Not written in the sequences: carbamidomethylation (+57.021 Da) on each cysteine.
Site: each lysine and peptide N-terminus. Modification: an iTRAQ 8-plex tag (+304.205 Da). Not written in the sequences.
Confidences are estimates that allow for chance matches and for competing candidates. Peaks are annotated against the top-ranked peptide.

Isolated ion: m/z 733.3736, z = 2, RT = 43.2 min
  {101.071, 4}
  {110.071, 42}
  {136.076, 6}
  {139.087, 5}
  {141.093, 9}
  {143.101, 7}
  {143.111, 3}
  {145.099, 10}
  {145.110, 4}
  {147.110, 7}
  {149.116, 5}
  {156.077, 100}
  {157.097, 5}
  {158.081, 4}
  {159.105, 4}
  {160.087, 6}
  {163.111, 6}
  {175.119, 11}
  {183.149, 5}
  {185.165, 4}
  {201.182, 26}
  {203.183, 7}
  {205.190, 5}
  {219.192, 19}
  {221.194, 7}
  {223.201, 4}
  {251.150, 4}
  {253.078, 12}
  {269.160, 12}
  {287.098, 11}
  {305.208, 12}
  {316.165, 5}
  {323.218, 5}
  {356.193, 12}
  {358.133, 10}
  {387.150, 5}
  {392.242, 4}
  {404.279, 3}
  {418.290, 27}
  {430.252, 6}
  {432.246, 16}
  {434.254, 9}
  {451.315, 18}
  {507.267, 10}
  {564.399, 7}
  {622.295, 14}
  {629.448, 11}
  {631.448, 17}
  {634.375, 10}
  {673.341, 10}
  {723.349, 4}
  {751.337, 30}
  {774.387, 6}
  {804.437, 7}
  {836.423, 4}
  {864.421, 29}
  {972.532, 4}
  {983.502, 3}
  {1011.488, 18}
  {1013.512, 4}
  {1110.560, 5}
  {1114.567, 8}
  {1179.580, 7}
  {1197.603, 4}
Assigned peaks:
  156.077 y1
  269.160 y2
  356.193 y3
  392.242 b1
  507.267 b2
  622.295 b3
  751.337 b4
  864.421 b5
  1011.488 b6
  1110.560 b7
  1197.603 b8
  251.150 y2-H2O
  1179.580 b8-H2O
  836.423 a5
  110.071 imm(H)
Proposed peptide: SDDEIFVSLH
Assignment confidence: 0.99
Modifications: only the fixed ones
Mass error: -5.2 ppm
Matched intensity: 42%
Bonds covered: 9 of 9
Taxon: Penaeus vannamei
Measured neutral mass: 1464.733 Da
Peptide ends: one end was not made by the enzyme
Order not fixed by the main ion series: none

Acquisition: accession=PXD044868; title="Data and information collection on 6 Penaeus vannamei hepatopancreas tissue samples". This one is from Penaeus vannamei. The protease here was trypsin. Spectrometer: Q Exactive HF.